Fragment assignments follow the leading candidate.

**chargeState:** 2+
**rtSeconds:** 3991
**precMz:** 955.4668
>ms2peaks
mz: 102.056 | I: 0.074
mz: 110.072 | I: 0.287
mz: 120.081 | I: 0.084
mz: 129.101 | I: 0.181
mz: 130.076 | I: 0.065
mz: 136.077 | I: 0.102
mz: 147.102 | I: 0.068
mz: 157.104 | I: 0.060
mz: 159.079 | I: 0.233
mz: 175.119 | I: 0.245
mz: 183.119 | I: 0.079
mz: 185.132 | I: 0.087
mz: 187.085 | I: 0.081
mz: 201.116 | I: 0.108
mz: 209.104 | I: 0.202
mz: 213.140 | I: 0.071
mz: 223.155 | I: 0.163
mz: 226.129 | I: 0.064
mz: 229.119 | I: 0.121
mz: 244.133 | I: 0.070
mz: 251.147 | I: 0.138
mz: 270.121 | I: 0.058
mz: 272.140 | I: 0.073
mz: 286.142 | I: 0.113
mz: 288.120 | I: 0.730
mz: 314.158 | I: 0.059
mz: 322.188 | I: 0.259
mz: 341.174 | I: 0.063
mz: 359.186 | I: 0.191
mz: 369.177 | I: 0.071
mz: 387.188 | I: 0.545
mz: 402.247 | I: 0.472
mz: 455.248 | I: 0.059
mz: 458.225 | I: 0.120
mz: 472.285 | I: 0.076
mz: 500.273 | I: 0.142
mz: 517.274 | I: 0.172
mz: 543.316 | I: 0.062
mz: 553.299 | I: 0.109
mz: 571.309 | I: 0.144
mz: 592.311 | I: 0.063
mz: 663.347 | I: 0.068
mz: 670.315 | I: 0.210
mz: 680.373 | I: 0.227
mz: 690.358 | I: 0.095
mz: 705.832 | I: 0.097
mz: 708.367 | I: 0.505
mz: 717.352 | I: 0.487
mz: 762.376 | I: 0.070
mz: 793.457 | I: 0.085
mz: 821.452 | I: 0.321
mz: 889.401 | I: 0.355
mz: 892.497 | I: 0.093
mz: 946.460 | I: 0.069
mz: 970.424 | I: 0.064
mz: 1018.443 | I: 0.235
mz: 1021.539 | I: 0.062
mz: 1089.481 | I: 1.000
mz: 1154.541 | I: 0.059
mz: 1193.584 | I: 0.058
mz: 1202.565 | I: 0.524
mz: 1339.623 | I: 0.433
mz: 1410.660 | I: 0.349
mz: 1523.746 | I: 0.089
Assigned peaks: 102.056 [imm E], 110.072 [imm H], 159.079 [b2], 175.119 [y1], 209.104 [AH internal], 229.119 [EV internal], 286.142 [GEV internal], 288.120 [b3], 322.188 [IAH internal], 369.177 [b4-H2O], 387.188 [b4], 402.247 [y3], 500.273 [b5], 517.274 [y4], 543.316 [a6], 553.299 [b6-H2O], 571.309 [b6], 670.315 [y12 2+], 680.373 [a7], 690.358 [b7-H2O], 705.832 [y13 2+], 708.367 [b7], 717.352 [y6], 762.376 [y14 2+], 793.457 [a8], 821.452 [b8], 889.401 [y8], 892.497 [b9], 946.460 [precursor-H2O 2+], 1018.443 [y9], 1021.539 [b10], 1089.481 [y10], 1193.584 [b12], 1202.565 [y11], 1339.623 [y12], 1410.660 [y13], 1523.746 [y14]
Candidate sequences:
* TGEVIAHIAEGDAEDINR, 99%
Modified residues: none | Chemical formula: C79H128N24O31 | Calculated monoisotopic mass: 1908.9177 Da | Precursor error: +0.7 ppm | Backbone bonds with an ion: 13 of 17 | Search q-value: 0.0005 | Residues the ladder does not order: T1-G2, G11-D12, A13-E14, I16-N17

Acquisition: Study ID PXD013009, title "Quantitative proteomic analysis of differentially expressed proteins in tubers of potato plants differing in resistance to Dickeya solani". Sample origin: Solanum tuberosum. Sample conditions: material: tuber tissue. For digestion, trypsin was used. Note that the instrument was Q Exactive.